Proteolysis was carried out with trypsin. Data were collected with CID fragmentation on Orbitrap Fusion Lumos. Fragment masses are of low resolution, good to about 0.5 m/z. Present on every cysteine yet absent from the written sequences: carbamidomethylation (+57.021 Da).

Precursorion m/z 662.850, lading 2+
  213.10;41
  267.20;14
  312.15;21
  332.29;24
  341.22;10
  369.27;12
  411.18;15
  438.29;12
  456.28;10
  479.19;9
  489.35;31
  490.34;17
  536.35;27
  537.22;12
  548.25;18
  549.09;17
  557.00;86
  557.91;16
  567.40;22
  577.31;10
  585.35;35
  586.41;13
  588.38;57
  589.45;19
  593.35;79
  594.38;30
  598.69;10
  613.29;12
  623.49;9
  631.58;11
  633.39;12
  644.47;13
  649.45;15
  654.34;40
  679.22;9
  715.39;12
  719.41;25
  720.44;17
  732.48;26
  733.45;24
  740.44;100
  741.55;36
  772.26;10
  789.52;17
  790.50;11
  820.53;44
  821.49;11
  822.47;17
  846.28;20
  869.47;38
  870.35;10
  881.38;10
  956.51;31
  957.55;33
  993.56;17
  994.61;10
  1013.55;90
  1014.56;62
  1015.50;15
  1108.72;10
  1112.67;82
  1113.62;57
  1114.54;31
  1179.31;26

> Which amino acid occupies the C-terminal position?
Lysine, written K.

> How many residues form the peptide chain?
13 amino acid residues.

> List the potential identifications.
VLVGSEFGGFNAK 0.99

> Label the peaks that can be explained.
213.10 is b2, 312.15 is b3, 332.29 is y3, 341.22 is a4, 369.27 is b4, 438.29 is b5-H2O, 456.28 is b5, 479.19 is y4 or y9 2+, 536.35 is y5, 537.22 is y5 isotope, 557.00 is y11 2+, 567.40 is b6-H2O, 585.35 is b6, 586.41 is b6 isotope, 593.35 is y6, 594.38 is y6 isotope, 732.48 is b7, 740.44 is y7, 741.55 is y7 isotope, 789.52 is b8, 790.50 is b8 isotope, 869.47 is y8, 870.35 is y8 isotope, 956.51 is y9, 993.56 is b10, 994.61 is b10 isotope, 1013.55 is y10, 1014.56 is y10 isotope, 1112.67 is y11, 1113.62 is y11 isotope